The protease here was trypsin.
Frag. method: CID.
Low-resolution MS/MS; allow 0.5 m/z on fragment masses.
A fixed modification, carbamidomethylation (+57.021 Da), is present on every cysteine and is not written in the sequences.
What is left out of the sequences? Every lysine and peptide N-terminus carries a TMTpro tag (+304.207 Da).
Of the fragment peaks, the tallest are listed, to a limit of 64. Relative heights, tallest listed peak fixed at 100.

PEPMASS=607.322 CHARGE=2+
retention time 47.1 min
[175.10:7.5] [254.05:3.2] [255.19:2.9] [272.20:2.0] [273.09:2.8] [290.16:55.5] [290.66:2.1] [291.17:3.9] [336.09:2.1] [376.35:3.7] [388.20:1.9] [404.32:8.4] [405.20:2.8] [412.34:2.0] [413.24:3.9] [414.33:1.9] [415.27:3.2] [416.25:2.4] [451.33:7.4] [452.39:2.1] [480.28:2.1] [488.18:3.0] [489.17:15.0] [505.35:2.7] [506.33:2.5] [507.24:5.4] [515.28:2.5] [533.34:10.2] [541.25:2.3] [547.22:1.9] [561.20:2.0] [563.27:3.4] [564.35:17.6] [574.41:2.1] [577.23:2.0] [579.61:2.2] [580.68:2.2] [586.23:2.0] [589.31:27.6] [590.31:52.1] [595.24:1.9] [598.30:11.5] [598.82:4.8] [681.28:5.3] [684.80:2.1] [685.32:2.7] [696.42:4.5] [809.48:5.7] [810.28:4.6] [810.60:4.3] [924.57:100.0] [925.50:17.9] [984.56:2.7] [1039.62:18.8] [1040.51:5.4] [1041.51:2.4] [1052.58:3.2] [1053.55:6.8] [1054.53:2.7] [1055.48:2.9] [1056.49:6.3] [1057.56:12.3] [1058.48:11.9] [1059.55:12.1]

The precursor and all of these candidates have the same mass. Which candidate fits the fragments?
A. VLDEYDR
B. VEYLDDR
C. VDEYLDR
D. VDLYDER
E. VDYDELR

Final answer: B, VEYLDDR.

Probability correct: 99%
Fragment ions: 175.10 [y1], 290.16 [y2], 405.20 [y3], 681.28 [y5], 404.32 [b1], 533.34 [b2], 696.42 [b3], 809.48 [b4], 924.57 [b5], 1039.62 [b6], 272.20 [y2-18], 273.09 [y2-17], 388.20 [y3-17], 515.28 [b2-18], 376.35 [a1], 505.35 [a2], 598.30 [prec-18^2], 925.50 [b5 iso1], 1040.51 [b6 iso1]